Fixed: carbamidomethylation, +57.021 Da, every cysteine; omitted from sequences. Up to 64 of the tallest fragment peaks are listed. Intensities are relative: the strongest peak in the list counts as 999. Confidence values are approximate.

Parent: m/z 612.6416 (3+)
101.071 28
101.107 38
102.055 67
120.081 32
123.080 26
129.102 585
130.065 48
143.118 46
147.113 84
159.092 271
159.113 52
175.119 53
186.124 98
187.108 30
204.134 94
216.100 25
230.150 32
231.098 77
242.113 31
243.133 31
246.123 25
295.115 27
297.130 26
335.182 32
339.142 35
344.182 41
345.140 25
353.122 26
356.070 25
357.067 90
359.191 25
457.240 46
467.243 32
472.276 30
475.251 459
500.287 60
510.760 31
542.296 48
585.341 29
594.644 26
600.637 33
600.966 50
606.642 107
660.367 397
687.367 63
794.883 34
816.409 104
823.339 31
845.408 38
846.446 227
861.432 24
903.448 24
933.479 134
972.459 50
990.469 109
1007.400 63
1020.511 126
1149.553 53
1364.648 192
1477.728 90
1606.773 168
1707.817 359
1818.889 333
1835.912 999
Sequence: KTELSQESSWGKPSSGK
Assignment confidence: 0.99
Chemical formula: C78H126N22O29
Precursor error: -1.7 ppm
Intensity explained: 82%
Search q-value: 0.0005
Precursor neutral mass: 1834.903 Da
Order not shown by the fragments: S5-Q6, G11-K12, P13-S15
Fragment annotation: 101.07 (imm Q), 101.11 (a1), 102.06 (imm E), 129.10 (y1-H2O), 147.11 (y1), 159.09 (imm W), 186.12 (y2-H2O), 187.11 (y2-NH3), 204.13 (y2), 216.10 (int SQ), 230.15 (b2), 231.10 (int TE), 243.13 (int EL), 335.18 (b6-H2O^2), 344.18 (int TEL), 345.14 (int SQE), 359.19 (b3), 457.24 (y5-H2O), 467.24 (y9^2), 472.28 (b4), 475.25 (y5), 510.76 (y10^2), 585.34 (y6-H2O), 606.64 (p-H2O^3), 660.37 (y7), 687.37 (b6), 794.88 (y15-H2O^2), 816.41 (b7), 845.41 (b16^2), 846.45 (y8), 903.45 (b8), 933.48 (y9), 972.46 (b9-H2O), 990.47 (b9), 1020.51 (y10), 1149.55 (y11), 1364.65 (y13), 1477.73 (y14), 1606.77 (y15), 1707.82 (y16), 1835.91 (p)

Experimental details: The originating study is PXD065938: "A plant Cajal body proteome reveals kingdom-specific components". Organism: Nicotiana benthamiana. Experimental condition: material: leaf nuclear fractions and isolated Cajal bodies; extract: fluorescence-activated sorted nuclei and particles, crosslink reversed; method: label-free, Orbitrap Exploris 480, top20 HCD; pooled peak list. Proteins were cut into peptides with trypsin. These are deconvoluted peaks, so an ion of higher charge, the precursor included, can appear at its 1+ m/z.